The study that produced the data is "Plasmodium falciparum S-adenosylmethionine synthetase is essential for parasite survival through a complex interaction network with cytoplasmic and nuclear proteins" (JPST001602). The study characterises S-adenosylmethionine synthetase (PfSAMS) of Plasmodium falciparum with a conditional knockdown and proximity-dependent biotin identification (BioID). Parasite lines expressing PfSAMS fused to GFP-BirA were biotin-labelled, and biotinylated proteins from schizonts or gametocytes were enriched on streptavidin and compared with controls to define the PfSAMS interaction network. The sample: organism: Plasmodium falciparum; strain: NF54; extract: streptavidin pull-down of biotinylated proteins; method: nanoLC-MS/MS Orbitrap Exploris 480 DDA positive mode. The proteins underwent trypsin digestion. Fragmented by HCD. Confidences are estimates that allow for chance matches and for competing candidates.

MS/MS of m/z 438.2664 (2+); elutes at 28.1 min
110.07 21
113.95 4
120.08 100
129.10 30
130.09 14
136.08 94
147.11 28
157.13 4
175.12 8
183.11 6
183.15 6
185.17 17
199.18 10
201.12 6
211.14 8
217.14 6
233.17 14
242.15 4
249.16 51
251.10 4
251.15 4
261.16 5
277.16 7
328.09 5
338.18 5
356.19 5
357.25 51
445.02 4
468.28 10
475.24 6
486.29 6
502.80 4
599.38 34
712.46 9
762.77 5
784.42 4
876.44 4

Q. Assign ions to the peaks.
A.
mz,ion
129.10,y1-H2O
130.09,y1-NH3
136.08,imm(Y)
147.11,y1
183.15,PL-CO internal
211.14,PL internal
249.16,a2
277.16,b2
357.25,y3
468.28,y4-H2O
486.29,y4
599.38,y5
712.46,y6

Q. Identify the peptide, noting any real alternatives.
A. YIIEPLK (98%)

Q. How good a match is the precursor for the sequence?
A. The m/z calculates to 438.2655, so the error is +2.1 ppm.

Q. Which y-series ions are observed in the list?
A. y1, y3, y4, y5 and y6.

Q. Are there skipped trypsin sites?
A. None were missed.

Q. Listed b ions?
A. b2.